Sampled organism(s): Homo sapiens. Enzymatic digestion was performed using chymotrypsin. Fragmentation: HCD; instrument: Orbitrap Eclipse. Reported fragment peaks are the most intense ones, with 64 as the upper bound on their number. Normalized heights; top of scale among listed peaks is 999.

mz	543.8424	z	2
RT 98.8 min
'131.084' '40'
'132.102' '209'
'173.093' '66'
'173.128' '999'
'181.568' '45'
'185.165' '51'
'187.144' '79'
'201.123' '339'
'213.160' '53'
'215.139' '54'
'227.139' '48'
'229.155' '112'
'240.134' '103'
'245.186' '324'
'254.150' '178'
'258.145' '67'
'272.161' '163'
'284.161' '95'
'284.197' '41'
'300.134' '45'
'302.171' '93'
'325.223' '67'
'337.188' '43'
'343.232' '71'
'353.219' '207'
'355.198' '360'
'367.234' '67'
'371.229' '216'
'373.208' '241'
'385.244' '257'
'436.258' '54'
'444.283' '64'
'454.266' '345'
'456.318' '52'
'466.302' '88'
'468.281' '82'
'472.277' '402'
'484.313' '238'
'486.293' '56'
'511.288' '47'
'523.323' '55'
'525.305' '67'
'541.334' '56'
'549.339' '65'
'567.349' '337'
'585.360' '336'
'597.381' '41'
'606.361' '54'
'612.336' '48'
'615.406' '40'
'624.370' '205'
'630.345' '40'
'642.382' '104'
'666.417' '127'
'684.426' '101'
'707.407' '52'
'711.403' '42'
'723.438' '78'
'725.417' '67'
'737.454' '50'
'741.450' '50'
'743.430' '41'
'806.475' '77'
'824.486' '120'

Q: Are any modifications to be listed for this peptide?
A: Negative.

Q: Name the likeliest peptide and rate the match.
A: TVTAVIVGTIL, 0.99

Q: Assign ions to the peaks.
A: a_2 at 173.128, b_5 at 472.277, b_4-H2O at 355.198, b_5-H2O at 454.266, b_2 at 201.123, b_6-H2O at 567.349, b_6 at 585.360, y_2 at 245.186, y_4-H2O at 385.244, b_4 at 373.208, y_5-H2O at 484.313, int. VTAV at 371.229, y_1 at 132.102, int. VTA-H2O at 254.150, int. VTA at 272.161, b_7-H2O at 666.417, b_9-H2O at 824.486, int. VGT-H2O at 240.134, b_7 at 684.426, b_3-H2O at 284.161, b_3 at 302.171, int. TI-CO at 187.144, b_8-H2O at 723.438, int. VGT at 258.145, int. TA at 173.093, a_5 at 444.283, int. TI at 215.139, int. VI at 213.160, int. VI-CO at 185.165, b_8 at 741.450, int. AVI at 284.197, y_6 at 615.406

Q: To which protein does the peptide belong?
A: Excitatory amino acid transporter 1 (SLC1A3, P43003), residues 54 to 64.

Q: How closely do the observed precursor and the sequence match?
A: The theoretical m/z is 543.8421, which gives an error of +0.6 ppm.

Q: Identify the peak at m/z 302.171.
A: m/z 302.171 = b_3; the first 3 residues (TVT), charge 1+.